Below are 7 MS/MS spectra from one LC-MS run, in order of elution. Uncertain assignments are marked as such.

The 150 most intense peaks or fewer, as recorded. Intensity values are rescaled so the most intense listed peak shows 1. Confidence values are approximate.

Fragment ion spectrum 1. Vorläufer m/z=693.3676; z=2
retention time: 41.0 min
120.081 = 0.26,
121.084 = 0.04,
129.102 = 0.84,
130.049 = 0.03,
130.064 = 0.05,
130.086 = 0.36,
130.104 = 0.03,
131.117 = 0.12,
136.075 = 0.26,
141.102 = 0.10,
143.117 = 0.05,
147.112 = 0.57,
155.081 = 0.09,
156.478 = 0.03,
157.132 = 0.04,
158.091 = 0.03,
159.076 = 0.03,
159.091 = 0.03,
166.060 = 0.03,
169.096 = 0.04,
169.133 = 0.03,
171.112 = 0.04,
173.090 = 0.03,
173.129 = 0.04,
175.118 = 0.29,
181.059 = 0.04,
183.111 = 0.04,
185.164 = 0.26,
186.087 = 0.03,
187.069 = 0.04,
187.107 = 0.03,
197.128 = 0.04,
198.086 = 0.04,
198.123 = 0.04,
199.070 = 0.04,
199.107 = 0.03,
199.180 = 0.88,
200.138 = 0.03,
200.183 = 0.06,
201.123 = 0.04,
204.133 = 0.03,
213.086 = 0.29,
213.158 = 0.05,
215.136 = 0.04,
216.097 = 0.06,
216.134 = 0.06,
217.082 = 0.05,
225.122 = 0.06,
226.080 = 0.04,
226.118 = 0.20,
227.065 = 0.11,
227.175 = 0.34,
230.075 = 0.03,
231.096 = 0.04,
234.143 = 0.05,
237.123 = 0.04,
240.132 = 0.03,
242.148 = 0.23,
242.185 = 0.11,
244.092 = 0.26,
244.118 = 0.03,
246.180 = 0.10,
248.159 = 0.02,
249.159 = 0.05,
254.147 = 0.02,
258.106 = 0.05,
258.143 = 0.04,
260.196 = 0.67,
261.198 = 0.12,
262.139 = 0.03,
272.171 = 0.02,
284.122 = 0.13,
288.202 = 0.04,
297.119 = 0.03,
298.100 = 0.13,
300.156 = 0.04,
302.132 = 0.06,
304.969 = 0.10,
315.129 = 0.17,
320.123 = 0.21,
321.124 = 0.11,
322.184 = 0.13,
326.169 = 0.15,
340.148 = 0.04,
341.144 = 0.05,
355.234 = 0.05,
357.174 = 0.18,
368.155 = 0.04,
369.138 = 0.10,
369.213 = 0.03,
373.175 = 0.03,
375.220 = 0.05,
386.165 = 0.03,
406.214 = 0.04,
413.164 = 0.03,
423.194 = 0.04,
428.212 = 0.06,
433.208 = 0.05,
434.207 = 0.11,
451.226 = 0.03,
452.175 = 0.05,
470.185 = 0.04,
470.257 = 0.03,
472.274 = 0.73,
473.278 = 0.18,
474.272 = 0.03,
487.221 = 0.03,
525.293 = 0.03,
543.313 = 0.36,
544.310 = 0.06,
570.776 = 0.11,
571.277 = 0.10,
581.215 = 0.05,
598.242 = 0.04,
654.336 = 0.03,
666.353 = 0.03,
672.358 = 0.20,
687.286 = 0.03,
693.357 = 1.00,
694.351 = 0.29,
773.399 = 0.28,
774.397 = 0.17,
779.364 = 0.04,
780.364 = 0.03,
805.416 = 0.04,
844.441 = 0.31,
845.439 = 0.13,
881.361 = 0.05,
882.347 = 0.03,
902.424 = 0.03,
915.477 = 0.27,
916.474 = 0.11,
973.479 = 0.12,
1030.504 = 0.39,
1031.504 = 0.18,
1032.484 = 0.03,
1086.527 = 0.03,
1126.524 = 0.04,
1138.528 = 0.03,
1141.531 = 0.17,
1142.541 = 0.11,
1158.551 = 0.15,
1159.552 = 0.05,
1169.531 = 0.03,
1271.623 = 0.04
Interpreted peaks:
147.112 → y1
260.196 → y2
375.220 → y3
472.274 → y4
543.313 → y5
672.358 → y6
773.399 → y7
844.441 → y8
915.477 → y9
1030.504 → y10
1158.551 → y11
1271.623 → y12
227.175 → b2
355.234 → b3
470.257 → b4
129.102 → y1-H2O
130.086 → y1-NH3
242.185 → y2-H2O
525.293 → y5-H2O
654.336 → y6-H2O
1141.531 → y11-NH3
570.776 → y11-H2O++
199.180 → a2
141.102 → int AP-CO
155.081 → int AT-H2O
159.076 → int DA-CO
169.096 → int AP
173.090 → int AT
187.069 → int DA
213.086 → int PD
216.097 → int QD-CO
231.096 → int TE
242.148 → int LQ
244.092 → int QD
258.106 → int DAA
284.122 → int APD
302.132 → int ATE
315.129 → int QDA
326.169 → int PDI
357.174 → int LQD
386.165 → int QDAA
413.164 → int EAPD
428.212 → int LQDA
200.183 → a2 13C
261.198 → y2 13C
473.278 → y4 13C
571.277 → y11-H2O++ 13C
774.397 → y7 13C
845.439 → y8 13C
916.474 → y9 13C
1031.504 → y10 13C
1142.541 → y11-NH3 13C
1159.552 → y11 13C
Peptide call: ILQDAATEAPDIK picked at isotope +1 (prob. 99%)

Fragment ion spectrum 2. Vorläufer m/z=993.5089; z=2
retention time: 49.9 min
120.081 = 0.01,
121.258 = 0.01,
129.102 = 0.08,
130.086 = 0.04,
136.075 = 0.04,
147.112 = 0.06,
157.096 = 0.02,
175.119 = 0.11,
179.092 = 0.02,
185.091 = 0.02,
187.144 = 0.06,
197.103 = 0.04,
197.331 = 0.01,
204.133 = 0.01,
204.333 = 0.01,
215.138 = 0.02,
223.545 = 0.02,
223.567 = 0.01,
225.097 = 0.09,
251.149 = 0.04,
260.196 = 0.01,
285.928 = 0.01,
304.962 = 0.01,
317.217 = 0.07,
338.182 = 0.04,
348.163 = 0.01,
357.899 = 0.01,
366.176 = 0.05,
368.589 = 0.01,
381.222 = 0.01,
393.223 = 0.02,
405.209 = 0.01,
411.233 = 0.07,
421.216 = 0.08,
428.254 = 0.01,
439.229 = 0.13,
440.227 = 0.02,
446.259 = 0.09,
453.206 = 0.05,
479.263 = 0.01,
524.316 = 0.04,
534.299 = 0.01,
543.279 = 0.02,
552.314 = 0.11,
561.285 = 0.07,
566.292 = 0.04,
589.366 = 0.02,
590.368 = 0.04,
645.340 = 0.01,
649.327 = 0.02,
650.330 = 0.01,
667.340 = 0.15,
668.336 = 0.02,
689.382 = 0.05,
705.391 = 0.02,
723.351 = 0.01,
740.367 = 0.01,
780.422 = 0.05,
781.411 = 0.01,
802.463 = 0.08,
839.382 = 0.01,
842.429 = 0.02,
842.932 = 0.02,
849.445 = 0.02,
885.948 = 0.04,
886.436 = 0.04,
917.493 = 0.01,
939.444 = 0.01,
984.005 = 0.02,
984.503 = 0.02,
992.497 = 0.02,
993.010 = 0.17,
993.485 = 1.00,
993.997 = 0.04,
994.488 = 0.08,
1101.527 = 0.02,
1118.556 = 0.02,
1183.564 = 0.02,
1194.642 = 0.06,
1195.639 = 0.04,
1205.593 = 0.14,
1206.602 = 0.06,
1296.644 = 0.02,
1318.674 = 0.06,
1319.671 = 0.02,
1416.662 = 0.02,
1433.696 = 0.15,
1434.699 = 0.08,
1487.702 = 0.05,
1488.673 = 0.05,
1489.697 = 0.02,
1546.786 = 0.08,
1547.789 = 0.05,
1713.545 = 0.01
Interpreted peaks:
147.112 → y1
260.196 → y2
317.217 → y3
446.259 → y4
561.285 → y5
689.382 → y6
802.463 → y7
917.493 → y8
1118.556 → y10
1205.593 → y11
1318.674 → y12
1433.696 → y13
1546.786 → y14
842.429 → y15++
885.948 → y16++
215.138 → b2
439.229 → b4
552.314 → b5
667.340 → b6
780.422 → b7
1183.564 → b11
1296.644 → b12
129.102 → y1-H2O
130.086 → y1-NH3
428.254 → y4-H2O
543.279 → y5-H2O
1101.527 → y10-NH3
1416.662 → y13-NH3
421.216 → b4-H2O
534.299 → b5-H2O
649.327 → b6-H2O
849.445 → b8-H2O
187.144 → a2
411.233 → a4
524.316 → a5
984.005 → precursor-H2O++
984.503 → precursor-NH3++
993.010 → precursor++
197.103 → int SH-CO
225.097 → int SH
251.149 → int HL
338.182 → int LSH
366.176 → int HLD
453.206 → int SHLD
650.330 → b6-H2O 13C
842.932 → y15++ 13C
1206.602 → y11 13C
1319.671 → y12 13C
1434.699 → y13 13C
1547.789 → y14 13C
Peptide call: TLSHLDISSNDLKDEGLK picked at isotope +1 (prob. 99%)

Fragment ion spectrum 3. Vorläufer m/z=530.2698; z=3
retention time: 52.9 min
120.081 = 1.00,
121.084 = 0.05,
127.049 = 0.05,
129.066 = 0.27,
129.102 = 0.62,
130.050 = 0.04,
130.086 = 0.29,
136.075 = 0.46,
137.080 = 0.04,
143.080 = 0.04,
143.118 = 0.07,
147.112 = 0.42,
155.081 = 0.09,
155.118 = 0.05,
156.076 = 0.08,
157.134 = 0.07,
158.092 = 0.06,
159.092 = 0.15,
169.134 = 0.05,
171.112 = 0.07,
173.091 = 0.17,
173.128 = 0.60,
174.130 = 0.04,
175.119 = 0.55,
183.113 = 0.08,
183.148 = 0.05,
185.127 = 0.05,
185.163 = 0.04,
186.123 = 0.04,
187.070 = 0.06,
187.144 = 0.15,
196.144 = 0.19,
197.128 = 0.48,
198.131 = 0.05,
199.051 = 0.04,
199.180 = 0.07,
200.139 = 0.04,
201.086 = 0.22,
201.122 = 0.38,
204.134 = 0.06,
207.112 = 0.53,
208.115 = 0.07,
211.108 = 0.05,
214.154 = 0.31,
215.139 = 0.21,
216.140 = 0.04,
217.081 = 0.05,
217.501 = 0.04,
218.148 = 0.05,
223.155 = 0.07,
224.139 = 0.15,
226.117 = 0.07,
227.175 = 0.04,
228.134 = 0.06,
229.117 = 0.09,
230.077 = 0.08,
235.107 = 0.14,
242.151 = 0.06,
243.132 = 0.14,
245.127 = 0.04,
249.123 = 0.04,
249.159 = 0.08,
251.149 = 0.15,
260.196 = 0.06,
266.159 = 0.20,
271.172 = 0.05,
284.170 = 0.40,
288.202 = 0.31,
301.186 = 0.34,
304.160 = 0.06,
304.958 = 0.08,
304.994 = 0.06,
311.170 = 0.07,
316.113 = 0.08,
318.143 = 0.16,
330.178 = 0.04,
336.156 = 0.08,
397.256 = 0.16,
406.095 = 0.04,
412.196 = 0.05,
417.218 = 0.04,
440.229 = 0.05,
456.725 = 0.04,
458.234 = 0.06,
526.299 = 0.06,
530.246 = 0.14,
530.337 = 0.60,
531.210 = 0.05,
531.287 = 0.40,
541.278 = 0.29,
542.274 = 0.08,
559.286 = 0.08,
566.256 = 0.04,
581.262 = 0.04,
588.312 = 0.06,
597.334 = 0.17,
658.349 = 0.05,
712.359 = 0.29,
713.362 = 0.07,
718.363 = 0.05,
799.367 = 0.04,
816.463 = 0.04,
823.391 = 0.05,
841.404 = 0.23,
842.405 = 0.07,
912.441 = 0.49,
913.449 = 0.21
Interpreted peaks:
147.112 → y1
284.170 → y2
397.256 → y3
526.299 → y4
597.334 → y5
712.359 → y6
841.404 → y7
912.441 → y8
456.725 → y8++
242.151 → b2
129.102 → y1-H2O
130.086 → y1-NH3
266.159 → y2-H2O
823.391 → y7-H2O
412.196 → y7-H2O++
224.139 → b2-H2O
311.170 → b3-H2O
559.286 → b5-H2O
658.349 → b6-H2O
214.154 → a2
301.186 → a3
316.113 → int AED
318.143 → int SFT-H2O
336.156 → int SFT
120.081 → imm. F
121.084 → imm. F 13C
713.362 → y6 13C
842.405 → y7 13C
913.449 → y8 13C
Peptide call: QISFTVAEDAELHK picked at isotope +1 (prob. 99%)

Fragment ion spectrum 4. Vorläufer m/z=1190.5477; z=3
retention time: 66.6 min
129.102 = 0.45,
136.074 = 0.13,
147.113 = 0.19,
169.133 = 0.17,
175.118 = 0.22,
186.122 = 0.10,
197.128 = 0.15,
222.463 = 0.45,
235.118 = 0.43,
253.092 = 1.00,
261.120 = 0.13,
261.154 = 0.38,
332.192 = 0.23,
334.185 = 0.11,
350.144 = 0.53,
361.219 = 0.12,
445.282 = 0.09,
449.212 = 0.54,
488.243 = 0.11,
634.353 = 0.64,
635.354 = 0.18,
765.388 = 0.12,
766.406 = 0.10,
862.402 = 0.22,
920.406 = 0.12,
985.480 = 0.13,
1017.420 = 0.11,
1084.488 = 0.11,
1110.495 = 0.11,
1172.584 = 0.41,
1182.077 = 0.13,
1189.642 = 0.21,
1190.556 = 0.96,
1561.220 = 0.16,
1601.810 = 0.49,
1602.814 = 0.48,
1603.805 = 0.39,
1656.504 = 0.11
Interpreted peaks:
147.113 → y1
261.154 → y2
634.353 → y5
765.388 → y6
985.480 → y8
197.128 → b2
334.185 → b3
449.212 → b4
129.102 → y1-H2O
169.133 → a2
350.144 → int PHD
136.074 → imm. Y
635.354 → y5 13C
Peptide call: VPHDPVALEEHFRDDDEGPVSNQGYMPYLNK picked at isotope +1 (prob. 85%)

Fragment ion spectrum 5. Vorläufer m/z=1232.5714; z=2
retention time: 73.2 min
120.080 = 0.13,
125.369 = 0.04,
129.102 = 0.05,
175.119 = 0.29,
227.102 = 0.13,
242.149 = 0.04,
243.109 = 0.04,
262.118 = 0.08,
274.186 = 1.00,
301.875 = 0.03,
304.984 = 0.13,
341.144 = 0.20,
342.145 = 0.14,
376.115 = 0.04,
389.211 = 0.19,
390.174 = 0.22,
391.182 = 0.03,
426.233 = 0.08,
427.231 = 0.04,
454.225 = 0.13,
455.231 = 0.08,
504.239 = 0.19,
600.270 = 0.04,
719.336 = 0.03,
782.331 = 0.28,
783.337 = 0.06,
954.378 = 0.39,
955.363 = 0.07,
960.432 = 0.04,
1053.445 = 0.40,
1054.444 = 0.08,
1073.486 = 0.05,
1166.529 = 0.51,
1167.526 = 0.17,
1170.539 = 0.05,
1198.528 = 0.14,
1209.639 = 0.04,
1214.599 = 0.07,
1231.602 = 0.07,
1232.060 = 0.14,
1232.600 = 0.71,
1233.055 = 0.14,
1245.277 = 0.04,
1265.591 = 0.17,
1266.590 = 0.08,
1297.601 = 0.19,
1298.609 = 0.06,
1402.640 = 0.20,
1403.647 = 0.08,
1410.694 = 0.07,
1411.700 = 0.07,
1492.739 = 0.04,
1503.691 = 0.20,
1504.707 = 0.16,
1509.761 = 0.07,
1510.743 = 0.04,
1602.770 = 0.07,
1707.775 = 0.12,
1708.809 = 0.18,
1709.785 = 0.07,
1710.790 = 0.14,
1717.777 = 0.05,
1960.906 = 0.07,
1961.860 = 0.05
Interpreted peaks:
175.119 → y1
274.186 → y2
389.211 → y3
504.239 → y4
782.331 → y6
954.378 → y8
1053.445 → y9
1166.529 → y10
1265.591 → y11
1402.640 → y12
1503.691 → y13
1602.770 → y14
1717.777 → y15
1960.906 → y17
262.118 → b2
390.174 → b3
960.432 → b8
1198.528 → b10
1297.601 → b11
1410.694 → b12
1509.761 → b13
600.270 → b5-NH3
1492.739 → b13-NH3
1232.060 → precursor++
242.149 → int QL
243.109 → int NQ
120.080 → imm. F
391.182 → b3 13C
783.337 → y6 13C
1054.444 → y9 13C
1167.526 → y10 13C
1266.590 → y11 13C
1298.609 → b11 13C
1403.647 → y12 13C
1411.700 → b12 13C
1504.707 → y13 13C
Peptide call: FNQLNEDVTHVIVGDYDDDVR picked at isotope +1 (prob. 99%)

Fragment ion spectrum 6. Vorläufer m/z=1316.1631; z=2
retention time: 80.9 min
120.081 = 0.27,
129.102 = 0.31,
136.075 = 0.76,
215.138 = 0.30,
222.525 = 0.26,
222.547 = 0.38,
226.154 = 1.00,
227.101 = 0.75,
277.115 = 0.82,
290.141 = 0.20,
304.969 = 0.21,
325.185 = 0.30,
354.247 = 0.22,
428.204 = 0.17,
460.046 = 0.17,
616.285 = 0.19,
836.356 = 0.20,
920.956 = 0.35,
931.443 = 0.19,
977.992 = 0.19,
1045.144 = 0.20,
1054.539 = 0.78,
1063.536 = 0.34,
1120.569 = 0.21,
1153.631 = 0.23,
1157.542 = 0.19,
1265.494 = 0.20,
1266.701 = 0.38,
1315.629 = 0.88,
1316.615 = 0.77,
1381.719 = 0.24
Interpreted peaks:
226.154 → b2
354.247 → b3
1054.539 → b9
1153.631 → b10
1266.701 → b11
1381.719 → b12
920.956 → b17++
1063.536 → b20++
227.101 → y2-H2O
215.138 → int TI
277.115 → int FE
120.081 → imm. F
Peptide call: KPKPMLETEVLDSEEGGLATIFEP picked at isotope +1 (prob. 90%)

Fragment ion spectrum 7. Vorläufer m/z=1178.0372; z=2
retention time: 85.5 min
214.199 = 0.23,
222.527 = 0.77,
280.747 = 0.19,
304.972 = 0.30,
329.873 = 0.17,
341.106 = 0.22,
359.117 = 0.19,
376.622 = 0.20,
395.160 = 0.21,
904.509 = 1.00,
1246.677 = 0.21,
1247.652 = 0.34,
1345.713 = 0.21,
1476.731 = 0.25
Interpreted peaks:
904.509 → y8
1246.677 → y11
1345.713 → y12
359.117 → b3
341.106 → b3-H2O
Peptide call: EDNVEC(cam)MMVNLDPVTLAFEK picked at isotope +1 (prob. 60%)

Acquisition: This sample is of Mus musculus origin. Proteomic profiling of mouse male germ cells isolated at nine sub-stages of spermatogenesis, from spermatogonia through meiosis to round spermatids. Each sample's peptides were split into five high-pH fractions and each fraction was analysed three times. Lysis in urea/thiourea/SDS buffer, DTT reduction, IAM alkylation, trypsin digestion; high-pH reversed-phase fractionation into five fractions; Ultimate 3000 nanoLC with Q Exactive HF data-dependent MS/MS. Experimental condition: material: male germ cells; fraction: fraction 1. Proteins were digested with trypsin. The fragmentation method was HCD, and the measurements were made on Q Exactive HF.